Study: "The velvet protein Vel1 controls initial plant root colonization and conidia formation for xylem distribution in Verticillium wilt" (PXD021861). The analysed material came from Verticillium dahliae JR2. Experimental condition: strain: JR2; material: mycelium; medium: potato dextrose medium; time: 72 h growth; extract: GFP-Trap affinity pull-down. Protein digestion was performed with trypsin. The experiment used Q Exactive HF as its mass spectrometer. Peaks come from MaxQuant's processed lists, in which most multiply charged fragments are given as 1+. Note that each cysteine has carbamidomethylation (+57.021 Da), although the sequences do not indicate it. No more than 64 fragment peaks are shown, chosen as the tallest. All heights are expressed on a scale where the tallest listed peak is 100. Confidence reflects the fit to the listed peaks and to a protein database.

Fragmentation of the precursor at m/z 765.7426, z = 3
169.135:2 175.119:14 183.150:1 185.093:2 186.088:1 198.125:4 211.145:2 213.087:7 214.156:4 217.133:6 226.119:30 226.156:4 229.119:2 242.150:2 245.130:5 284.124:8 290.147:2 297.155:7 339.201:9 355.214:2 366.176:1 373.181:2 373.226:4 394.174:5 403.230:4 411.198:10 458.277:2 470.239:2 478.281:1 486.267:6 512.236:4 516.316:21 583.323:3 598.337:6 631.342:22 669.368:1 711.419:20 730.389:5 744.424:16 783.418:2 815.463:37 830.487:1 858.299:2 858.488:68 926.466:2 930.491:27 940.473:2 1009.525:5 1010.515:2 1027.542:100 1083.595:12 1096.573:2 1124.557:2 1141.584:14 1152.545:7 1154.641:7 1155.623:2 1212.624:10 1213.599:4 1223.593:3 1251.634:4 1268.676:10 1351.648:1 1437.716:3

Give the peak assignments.
y1 175.119, int(PD-CO) 185.093, int(AN) 186.088, int(PQ-CO) 198.125, int(PD) 213.087, int(QL-CO) 214.156, int(PF-CO) 217.133, int(PQ) 226.119, b2 226.156, int(LD) 229.119, int(QL) 242.150, int(PF) 245.130, int(PDA) 284.124, y2 290.147, int(PQA) 297.155, int(PQL) 339.201, b3-H2O 355.214, b3 373.226, y3 403.230, int(PQAN) 411.198, int(PFPQ) 470.239, b8++ 478.281, int(PDALD) 512.236, y4 516.316, int(PFPQL) 583.323, b5 598.337, y5 631.342, b6 711.419, int(PFPQLF) 730.389, y6 744.424, y7 815.463, b7 858.488, y8 930.491, y9-H2O 1009.525, y9-NH3 1010.515, y9 1027.542, b9 1083.595, y10-NH3 1124.557, y10 1141.584, b10 1154.641, y11 1212.624, b11-NH3 1251.634, b11 1268.676, y13 1437.716

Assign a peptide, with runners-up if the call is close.
KPFPQLFPQANPDALDLLDR (almost certain)

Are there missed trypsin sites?
It has none.

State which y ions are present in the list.
y1, y2, y3, y4, y5, y6, y7, y8, y9, y10, y11 and y13.

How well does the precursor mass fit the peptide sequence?
theoretical_mz=765.7426; error=0.0 ppm.